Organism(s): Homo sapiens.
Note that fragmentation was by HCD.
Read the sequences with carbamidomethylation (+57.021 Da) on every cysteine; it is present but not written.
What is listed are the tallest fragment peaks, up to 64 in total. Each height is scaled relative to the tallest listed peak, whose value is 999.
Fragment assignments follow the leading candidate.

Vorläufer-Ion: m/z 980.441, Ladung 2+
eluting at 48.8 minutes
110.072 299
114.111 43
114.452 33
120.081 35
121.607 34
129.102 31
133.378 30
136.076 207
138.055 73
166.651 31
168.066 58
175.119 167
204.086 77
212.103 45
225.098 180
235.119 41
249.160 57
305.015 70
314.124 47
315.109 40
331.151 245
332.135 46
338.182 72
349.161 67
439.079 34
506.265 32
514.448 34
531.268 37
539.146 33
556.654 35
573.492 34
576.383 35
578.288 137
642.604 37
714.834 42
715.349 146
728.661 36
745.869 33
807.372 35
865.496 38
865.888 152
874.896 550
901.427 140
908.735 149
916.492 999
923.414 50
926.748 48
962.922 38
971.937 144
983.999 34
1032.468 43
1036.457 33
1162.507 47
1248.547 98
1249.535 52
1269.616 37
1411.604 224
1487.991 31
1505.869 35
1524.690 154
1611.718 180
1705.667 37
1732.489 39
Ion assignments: {"175.119": "y1 +R", "578.288": "y5", "715.349": "y6 +H", "901.427": "y7 +W", "1032.468": "y8 +M", "1248.547": "y10 +SE", "1411.604": "y11 +Y", "1524.690": "y12 +I", "874.896": "y14++ +HS", "923.414": "y15++ +P", "212.103": "b2 +NP", "349.161": "b3 +H", "865.888": "y14-H2O++", "331.151": "b3-H2O", "332.135": "b3-NH3", "531.268": "b5-H2O", "971.937": "precursor-NH3++", "225.098": "int. HS", "235.119": "int. PH", "338.182": "int. HSI", "110.072": "immonium H", "136.076": "immonium Y"}
Putative peptide: NPHSIYSEMWHTQSSR
P(correct): 99%
Monoisotopic mass: 1958.8693 Da
Intensity explained: 53%
Cleavages seen: 11 of 15
Protein's organism: Homo sapiens
Precursor neutral mass: 1958.867 Da